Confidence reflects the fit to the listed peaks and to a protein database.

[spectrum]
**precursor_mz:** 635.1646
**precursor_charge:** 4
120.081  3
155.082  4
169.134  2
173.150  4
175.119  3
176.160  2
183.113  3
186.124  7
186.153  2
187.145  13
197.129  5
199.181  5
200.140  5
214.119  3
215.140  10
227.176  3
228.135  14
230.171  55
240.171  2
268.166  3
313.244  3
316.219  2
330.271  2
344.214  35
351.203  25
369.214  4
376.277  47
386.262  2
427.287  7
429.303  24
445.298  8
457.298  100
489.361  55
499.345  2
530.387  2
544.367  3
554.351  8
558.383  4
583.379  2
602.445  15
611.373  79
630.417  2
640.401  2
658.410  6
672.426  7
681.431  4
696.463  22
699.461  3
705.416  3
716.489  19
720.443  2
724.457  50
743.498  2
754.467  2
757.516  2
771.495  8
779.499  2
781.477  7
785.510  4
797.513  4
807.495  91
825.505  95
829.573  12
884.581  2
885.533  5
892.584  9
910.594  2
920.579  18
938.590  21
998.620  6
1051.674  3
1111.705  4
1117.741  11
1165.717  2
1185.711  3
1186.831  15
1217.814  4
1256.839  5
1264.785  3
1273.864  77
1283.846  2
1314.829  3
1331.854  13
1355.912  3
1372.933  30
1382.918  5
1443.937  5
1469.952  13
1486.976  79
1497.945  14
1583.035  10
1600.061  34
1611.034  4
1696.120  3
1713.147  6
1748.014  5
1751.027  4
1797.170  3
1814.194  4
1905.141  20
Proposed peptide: (tmt)-NIPGITLLNVSK(tmt)LNILK(tmt) [secure]
Mods: a TMT 6/10/11-plex tag on the N-terminus, a TMT 6/10/11-plex tag on K12 and a TMT 6/10/11-plex tag on K17; Elemental formula: C109[13C]12H212N25[15N]3O29; Monoisotopic mass: 2536.6289 Da; Explained intensity: 84%; Cleavages seen: 16 of 16; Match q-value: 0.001; Organism: Homo sapiens; Precursor neutral mass: 2536.629 Da; Residues whose order the peaks leave open: none
Labelled peaks: 155.08 (internal PG), 186.12 (internal NV-CO), 187.15 (internal IT-CO), 197.13 (internal IT-H2O), 199.18 (internal LL-CO), 200.14 (internal LN-CO), 214.12 (internal NV), 215.14 (internal IT), 227.18 (internal LL), 228.14 (internal LN), 230.17 (intact tag), 268.17 (internal IPG), 316.22 (a(1)), 344.21 (b(1)), 369.21 (internal PGIT), 376.28 (y(1)), 427.29 (internal SK(tmt)-H2O), 429.30 (a(2)), 445.30 (internal SK(tmt)), 457.30 (b(2)), 489.36 (y(2)), 544.37 (internal VSK(tmt)), 554.35 (b(3)), 558.38 (internal SK(tmt)L), 583.38 (a(4)), 602.45 (y(3)), 611.37 (b(4)), 658.41 (internal NVSK(tmt)), 672.43 (internal SK(tmt)LN), 696.46 (a(5)), 699.46 (y(4)-NH3), 716.49 (y(4)), 724.46 (b(5)), 797.51 (a(6)), 807.50 (b(6)-H2O), 825.51 (b(6)), 829.57 (y(5)), 910.59 (a(7)), 920.58 (b(7)-H2O), 938.59 (b(7)), 1051.67 (b(8)), 1165.72 (b(9)), 1186.83 (y(6)), 1256.84 (y(7)-NH3), 1264.79 (b(10)), 1273.86 (y(7)), 1355.91 (y(8)-NH3), 1372.93 (y(8)), 1469.95 (y(9)-NH3), 1486.98 (y(9)), 1583.04 (y(10)-NH3), 1600.06 (y(10)), 1696.12 (y(11)-NH3), 1713.15 (y(11)), 1797.17 (y(12)-NH3), 1814.19 (y(12))

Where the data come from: The material is from Homo sapiens. Peptides were generated by digestion with trypsin. Spectrometer: Q Exactive HF-X. Peaks come from MaxQuant's processed lists, in which most multiply charged fragments are given as 1+.